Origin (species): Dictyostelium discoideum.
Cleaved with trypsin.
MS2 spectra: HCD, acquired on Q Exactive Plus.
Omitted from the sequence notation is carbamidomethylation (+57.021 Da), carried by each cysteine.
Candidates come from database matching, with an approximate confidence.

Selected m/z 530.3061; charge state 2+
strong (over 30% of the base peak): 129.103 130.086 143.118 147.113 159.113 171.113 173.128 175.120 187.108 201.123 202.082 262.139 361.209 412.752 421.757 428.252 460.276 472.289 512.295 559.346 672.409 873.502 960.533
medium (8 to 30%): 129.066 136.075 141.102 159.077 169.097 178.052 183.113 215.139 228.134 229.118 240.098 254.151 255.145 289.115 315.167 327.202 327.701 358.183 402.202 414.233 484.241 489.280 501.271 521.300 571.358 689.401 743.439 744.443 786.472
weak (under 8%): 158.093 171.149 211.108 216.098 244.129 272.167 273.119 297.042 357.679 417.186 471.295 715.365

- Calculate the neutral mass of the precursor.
  It comes to 1058.598 Da, via (m/z − 1.00728) × 2.

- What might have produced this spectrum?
  VSSNLVVVDK
Posterior probability: 99%

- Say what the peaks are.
  873.502 → y8
960.533 → y9
129.103 → y1-H2O
187.108 → b2
460.276 → y4
159.113 → a2
559.346 → y5
361.209 → y3
147.113 → y1
262.139 → y2
130.086 → y1-NH3
202.082 → internal SN
428.252 → y8-H2O²⁺
315.167 → internal SNL
521.300 → parent-H2O²⁺
228.134 → internal NL
169.097 → b2-H2O
786.472 → y7
501.271 → b5
414.233 → internal SNLV
484.241 → b5-NH3
327.202 → internal NLV
289.115 → internal SSN
244.129 → y2-H2O

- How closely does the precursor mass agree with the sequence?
  The theoretical value, m/z 530.3059, yields a relative error of +0.4 ppm.

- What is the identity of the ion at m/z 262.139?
  Peak m/z 262.139 -> y2: the last 2 residues (DK), charge 1+.

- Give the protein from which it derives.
  RCR-type E3 ubiquitin transferase (DDB_G0284853, Q54P29), residues 3810 to 3819.

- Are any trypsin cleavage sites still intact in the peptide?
  Zero.